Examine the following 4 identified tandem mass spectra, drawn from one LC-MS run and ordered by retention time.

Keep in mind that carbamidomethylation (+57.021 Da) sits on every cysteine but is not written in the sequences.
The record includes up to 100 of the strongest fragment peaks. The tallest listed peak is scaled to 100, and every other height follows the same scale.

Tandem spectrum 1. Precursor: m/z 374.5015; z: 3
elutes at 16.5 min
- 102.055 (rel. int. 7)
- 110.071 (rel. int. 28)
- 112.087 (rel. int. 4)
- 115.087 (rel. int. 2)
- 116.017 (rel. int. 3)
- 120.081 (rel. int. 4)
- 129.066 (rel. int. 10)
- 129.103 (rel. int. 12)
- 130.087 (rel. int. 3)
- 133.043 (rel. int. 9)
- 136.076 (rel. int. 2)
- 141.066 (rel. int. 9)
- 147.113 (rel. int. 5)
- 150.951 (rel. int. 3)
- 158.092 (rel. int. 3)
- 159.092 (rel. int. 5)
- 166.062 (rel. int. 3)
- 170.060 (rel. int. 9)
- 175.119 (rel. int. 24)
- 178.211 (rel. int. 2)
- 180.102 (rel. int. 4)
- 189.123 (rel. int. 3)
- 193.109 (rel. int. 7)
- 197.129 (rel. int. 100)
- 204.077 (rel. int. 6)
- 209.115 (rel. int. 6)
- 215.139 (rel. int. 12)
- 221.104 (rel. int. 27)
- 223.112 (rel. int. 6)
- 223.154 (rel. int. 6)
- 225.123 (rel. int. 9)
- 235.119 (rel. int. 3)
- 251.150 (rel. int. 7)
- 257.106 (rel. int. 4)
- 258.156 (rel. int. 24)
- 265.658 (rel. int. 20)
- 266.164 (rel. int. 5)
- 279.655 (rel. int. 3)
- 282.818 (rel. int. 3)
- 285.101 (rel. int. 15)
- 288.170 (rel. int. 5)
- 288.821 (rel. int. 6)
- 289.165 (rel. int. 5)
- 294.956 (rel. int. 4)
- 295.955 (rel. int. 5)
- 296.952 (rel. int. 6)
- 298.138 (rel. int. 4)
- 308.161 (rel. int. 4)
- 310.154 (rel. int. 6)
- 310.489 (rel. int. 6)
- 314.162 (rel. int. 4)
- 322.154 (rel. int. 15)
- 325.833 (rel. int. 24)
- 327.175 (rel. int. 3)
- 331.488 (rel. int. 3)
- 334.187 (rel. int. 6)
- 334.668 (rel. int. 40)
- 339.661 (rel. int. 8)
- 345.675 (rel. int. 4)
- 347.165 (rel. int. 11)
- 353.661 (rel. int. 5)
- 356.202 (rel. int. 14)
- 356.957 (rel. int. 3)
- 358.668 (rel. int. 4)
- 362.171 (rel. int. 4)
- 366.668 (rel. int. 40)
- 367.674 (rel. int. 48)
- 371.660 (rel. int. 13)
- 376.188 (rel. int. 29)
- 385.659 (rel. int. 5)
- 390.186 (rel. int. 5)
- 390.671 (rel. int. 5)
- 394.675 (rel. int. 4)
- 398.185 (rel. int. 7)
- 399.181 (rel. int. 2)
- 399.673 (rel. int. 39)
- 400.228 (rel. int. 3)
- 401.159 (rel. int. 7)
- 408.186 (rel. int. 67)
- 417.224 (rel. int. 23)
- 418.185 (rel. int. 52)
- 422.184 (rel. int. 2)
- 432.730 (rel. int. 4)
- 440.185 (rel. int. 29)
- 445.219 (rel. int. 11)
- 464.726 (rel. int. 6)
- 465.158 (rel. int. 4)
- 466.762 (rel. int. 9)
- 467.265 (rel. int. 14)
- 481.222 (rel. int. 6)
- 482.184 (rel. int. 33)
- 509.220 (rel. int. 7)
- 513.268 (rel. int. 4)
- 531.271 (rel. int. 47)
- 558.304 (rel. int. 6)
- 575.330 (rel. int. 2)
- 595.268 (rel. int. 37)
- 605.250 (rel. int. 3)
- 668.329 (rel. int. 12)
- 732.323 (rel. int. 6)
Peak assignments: [(175.119, "y1 +R"), (322.154, "y2 +M[Oxidation]"), (482.184, "y3 +C"), (595.268, "y4 +L"), (298.138, "y4²⁺"), (732.323, "y5 +H"), (366.668, "y5²⁺"), (440.185, "y6²⁺ +M[Oxidation]"), (331.488, "y7³⁺ +L"), (158.092, "y1-NH3"), (258.156, "y2-CH4SO"), (418.185, "y3-CH4SO"), (465.158, "y3-NH3"), (531.271, "y4-CH4SO"), (668.329, "y5-CH4SO"), (334.668, "y5-CH4SO²⁺"), (408.186, "y6-CH4SO²⁺"), (225.123, "b2-H2O"), (509.220, "b4-H2O"), (102.055, "a1"), (215.139, "a2"), (362.171, "a3"), (398.185, "internal-LM[Oxidation]H"), (110.071, "imm H"), (112.087, "imm R-NH3"), (133.043, "imm C(cam)")]
Proposed sequence: ELM[Oxidation]HLCM[Oxidation]R, 0.99

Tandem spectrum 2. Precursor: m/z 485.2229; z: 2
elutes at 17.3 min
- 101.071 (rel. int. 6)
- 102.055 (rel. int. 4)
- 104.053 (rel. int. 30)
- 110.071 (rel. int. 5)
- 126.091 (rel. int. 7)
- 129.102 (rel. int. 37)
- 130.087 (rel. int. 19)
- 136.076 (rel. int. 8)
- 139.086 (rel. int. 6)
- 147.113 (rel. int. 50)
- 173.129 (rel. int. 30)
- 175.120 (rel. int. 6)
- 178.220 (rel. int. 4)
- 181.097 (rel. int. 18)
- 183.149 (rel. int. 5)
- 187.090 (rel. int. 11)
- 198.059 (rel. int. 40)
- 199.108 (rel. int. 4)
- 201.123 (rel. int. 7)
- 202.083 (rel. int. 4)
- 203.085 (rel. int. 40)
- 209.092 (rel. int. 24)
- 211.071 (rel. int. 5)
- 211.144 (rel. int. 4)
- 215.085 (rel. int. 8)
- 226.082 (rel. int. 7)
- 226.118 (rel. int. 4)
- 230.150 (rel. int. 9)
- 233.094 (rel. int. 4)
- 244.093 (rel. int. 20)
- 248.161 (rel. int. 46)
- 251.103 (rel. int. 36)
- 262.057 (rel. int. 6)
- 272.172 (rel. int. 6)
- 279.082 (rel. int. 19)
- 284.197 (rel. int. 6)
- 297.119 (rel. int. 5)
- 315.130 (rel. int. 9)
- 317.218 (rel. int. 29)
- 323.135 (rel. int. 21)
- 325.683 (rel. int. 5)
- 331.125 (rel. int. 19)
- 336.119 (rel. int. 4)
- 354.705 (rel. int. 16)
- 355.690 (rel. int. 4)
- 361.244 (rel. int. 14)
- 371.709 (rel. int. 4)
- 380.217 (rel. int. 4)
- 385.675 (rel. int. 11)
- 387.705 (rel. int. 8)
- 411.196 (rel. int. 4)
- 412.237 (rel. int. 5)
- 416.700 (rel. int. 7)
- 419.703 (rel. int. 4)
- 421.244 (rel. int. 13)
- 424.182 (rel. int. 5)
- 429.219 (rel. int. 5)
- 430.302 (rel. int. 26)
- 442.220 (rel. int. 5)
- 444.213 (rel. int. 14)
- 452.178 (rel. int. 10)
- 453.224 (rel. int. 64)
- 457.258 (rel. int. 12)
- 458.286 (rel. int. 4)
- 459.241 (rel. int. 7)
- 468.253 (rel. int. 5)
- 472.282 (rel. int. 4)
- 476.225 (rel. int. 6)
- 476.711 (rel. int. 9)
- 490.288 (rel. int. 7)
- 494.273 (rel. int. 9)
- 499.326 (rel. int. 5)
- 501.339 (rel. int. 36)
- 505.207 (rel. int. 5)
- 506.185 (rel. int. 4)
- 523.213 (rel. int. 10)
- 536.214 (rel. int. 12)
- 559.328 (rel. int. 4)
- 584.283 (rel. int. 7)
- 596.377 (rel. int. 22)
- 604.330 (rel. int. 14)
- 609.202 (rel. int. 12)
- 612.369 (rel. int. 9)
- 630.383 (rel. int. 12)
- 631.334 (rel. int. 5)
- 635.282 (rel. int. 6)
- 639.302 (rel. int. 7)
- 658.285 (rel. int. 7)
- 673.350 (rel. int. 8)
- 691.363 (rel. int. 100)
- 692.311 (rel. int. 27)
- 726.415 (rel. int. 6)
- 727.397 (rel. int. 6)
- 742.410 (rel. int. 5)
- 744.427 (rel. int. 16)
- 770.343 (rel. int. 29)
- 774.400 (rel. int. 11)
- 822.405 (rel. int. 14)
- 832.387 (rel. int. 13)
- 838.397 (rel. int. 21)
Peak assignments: [(147.113, "y1 +K"), (248.161, "y2 +T"), (361.244, "y3 +I"), (490.288, "y4 +E"), (604.330, "y5 +N"), (691.363, "y6 +S"), (838.397, "y7 +M[Oxidation]"), (419.703, "y7²⁺"), (279.082, "b2 +MM[Oxidation]"), (609.202, "b5 +SNE"), (129.102, "y1-H2O"), (130.087, "y1-NH3"), (230.150, "y2-H2O"), (472.282, "y4-H2O"), (673.350, "y6-H2O"), (774.400, "y7-CH4SO"), (387.705, "y7-CH4SO²⁺"), (215.085, "b2-CH4SO"), (658.285, "b6-CH4SO"), (453.224, "p-CH4SO²⁺"), (476.711, "p-NH3²⁺"), (331.125, "internal-SNE"), (102.055, "imm E"), (104.053, "imm M")]
Proposed sequence: MM[Oxidation]SNEITK, 0.85; M[Oxidation]MSNEITK, 0.10
The doubt is over which residue is modified.

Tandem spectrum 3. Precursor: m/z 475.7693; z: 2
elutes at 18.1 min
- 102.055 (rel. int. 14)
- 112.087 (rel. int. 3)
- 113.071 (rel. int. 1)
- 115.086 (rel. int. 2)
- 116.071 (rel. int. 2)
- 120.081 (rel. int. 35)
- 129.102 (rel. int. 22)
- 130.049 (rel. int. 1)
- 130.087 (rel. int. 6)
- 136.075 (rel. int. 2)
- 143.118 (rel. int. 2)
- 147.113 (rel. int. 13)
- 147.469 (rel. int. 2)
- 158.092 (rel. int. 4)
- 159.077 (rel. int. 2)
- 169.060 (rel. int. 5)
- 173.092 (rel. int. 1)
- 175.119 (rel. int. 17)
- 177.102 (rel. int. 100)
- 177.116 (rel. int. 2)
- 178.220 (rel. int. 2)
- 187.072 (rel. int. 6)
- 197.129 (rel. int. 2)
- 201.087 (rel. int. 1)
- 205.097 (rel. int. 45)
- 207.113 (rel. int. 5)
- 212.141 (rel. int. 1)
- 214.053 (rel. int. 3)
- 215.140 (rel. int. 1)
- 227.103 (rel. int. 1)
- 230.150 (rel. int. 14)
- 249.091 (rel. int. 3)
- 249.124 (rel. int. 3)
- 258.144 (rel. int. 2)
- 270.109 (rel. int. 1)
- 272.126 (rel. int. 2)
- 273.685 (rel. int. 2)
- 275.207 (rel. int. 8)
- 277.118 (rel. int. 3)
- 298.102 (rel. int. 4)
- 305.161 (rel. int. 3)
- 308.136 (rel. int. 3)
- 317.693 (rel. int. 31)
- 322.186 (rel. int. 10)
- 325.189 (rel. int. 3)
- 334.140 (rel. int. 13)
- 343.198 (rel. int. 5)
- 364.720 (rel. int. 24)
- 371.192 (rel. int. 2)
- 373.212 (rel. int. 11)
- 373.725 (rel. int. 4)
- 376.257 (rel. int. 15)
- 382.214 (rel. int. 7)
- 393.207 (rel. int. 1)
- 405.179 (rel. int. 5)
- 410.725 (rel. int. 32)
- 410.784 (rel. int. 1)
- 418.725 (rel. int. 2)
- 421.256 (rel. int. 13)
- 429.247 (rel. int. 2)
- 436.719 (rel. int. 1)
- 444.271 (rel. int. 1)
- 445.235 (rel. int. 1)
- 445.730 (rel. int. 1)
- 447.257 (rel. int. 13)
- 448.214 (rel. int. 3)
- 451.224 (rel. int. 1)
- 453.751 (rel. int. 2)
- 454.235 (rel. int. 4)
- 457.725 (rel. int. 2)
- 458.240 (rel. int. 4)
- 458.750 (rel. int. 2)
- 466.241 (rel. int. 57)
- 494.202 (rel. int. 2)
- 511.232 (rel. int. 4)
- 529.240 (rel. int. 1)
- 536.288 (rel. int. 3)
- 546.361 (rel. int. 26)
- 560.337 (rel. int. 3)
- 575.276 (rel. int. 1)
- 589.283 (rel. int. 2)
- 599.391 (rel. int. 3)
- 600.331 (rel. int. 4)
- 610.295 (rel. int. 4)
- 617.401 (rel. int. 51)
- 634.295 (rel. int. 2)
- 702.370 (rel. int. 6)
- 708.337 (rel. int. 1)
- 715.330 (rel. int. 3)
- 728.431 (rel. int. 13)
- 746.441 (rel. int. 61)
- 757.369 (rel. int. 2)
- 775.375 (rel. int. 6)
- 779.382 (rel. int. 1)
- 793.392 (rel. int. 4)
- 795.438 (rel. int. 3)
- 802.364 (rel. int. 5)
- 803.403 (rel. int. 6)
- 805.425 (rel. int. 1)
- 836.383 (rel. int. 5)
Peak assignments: [(147.113, "y1 +K"), (275.207, "y2 +K"), (376.257, "y3 +T"), (546.361, "y5 +AV"), (273.685, "y5²⁺"), (617.401, "y6 +A"), (746.441, "y7 +E"), (373.725, "y7²⁺"), (447.257, "y8²⁺ +F"), (205.097, "b2 +GF"), (334.140, "b3 +E"), (405.179, "b4 +A"), (575.276, "b6 +AV"), (129.102, "y1-H2O"), (130.087, "y1-NH3"), (599.391, "y6-H2O"), (728.431, "y7-H2O"), (364.720, "y7-H2O²⁺"), (177.102, "a2"), (173.092, "internal-EA-CO"), (201.087, "internal-EA"), (212.141, "internal-TK-H2O"), (230.150, "internal-TK"), (249.124, "internal-FE-CO"), (272.126, "internal-EAA"), (277.118, "internal-FE"), (343.198, "internal-AAVT"), (371.192, "internal-EAAV"), (102.055, "imm E"), (120.081, "imm F")]
Proposed sequence: GFEAAVTKK, 0.98

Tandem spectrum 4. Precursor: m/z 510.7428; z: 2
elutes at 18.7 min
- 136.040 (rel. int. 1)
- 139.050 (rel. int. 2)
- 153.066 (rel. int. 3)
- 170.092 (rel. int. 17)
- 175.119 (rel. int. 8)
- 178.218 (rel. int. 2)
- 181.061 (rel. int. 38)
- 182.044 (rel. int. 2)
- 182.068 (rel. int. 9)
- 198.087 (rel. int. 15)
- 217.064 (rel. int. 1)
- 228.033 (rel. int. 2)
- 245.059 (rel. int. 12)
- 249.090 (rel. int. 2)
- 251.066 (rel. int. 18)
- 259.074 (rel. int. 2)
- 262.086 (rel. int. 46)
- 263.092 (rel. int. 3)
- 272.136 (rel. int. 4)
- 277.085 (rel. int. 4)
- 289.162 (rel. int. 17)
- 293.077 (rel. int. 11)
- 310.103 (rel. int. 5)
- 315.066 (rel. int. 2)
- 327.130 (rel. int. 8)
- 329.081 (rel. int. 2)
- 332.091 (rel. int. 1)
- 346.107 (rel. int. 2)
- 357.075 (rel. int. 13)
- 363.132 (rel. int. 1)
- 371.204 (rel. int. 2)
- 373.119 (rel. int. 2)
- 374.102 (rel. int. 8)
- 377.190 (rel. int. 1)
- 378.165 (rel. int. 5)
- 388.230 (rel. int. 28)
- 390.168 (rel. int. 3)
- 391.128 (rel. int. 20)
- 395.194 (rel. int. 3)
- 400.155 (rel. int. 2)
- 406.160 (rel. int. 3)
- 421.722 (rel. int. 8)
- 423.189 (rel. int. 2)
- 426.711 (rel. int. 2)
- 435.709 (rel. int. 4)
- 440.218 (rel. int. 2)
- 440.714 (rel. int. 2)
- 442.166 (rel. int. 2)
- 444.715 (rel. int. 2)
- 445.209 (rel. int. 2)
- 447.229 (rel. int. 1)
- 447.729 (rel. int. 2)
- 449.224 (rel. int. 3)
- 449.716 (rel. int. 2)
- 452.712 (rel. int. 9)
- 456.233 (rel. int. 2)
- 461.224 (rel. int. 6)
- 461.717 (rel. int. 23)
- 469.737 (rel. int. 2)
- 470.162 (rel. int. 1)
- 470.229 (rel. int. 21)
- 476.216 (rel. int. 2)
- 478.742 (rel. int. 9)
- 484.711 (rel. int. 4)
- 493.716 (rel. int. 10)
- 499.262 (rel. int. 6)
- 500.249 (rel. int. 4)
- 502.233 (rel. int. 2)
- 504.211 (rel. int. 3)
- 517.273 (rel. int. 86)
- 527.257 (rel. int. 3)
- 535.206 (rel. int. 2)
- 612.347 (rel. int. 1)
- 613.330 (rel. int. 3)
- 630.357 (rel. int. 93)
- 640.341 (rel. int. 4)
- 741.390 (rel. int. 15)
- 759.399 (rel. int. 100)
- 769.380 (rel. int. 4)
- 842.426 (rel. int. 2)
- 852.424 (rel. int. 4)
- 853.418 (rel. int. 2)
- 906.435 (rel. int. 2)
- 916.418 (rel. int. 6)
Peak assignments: [(175.119, "y1 +R"), (289.162, "y2 +N"), (388.230, "y3 +V"), (517.273, "y4 +E"), (630.357, "y5 +I"), (759.399, "y6 +E"), (906.435, "y7 +M[Oxidation]"), (262.086, "b2 +NM[Oxidation]"), (391.128, "b3 +E"), (504.211, "b4 +I"), (272.136, "y2-NH3"), (371.204, "y3-NH3"), (499.262, "y4-H2O"), (500.249, "y4-NH3"), (612.347, "y5-H2O"), (613.330, "y5-NH3"), (741.390, "y6-H2O"), (444.715, "y7-H2O²⁺"), (445.209, "y7-NH3²⁺"), (198.087, "b2-CH4SO"), (245.059, "b2-NH3"), (327.130, "b3-CH4SO"), (373.119, "b3-H2O"), (374.102, "b3-NH3"), (363.132, "a3"), (476.216, "a4"), (478.742, "p-CH4SO²⁺"), (502.233, "p-NH3²⁺"), (249.090, "internal-M[Oxidation]E-CO"), (259.074, "internal-M[Oxidation]E-H2O"), (277.085, "internal-M[Oxidation]E"), (390.168, "internal-M[Oxidation]EI")]
Proposed sequence: NM[Oxidation]EIEVNR, 0.99

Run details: Synthetic tryptic peptides representing human proteins were made in pools of about 1,000 peptides and measured by LC-MS/MS. Runs differ by peptide pool and by fragmentation method (HCD, CID, ETD, EThCD), to build a spectral library for deep-learning spectrum prediction. Experimental condition: run type: standard; material: synthetic tryptic peptide pool. Instrument used: Orbitrap Fusion ETD. Fragmentation used: HCD. The peptides are synthetic standards.